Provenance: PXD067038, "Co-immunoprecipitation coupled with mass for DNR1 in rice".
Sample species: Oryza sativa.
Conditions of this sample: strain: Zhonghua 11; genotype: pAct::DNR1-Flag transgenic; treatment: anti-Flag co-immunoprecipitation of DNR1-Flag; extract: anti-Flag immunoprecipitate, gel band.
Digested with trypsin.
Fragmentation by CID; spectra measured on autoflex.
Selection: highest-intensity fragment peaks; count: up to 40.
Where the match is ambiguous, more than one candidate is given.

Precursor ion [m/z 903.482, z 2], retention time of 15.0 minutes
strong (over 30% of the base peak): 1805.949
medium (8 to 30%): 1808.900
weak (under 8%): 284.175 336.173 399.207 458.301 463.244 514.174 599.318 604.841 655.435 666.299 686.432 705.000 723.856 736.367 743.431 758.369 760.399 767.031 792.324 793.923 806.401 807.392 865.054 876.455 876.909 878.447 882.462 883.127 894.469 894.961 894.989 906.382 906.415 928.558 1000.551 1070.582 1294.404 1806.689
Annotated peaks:
y4+	458.30
b14-NH3++	666.30
y6+	686.43
b7+	736.37
y7+	743.43
b16-NH3++	758.37
y15-NH3++	760.40
b8+	807.39
b9+	878.45
prec-H2O++	894.47
prec-NH3++	894.96
y11+	1070.58
Leading candidate: TPAELSHAANAGLDIAVR
Confidence in the match: 0.90
Next best: none found
Chemical formula: C77H128N24O26 | Monoisotopic mass: 1804.9432 Da | Explained intensity: 13% | Bonds covered: 6 of 17 | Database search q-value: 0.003 | Protein's organism: Oryza sativa | Measured neutral mass: 1804.949 Da | Order not shown by the fragments: T1-H7, N10-A11, L13-D14, I15-R18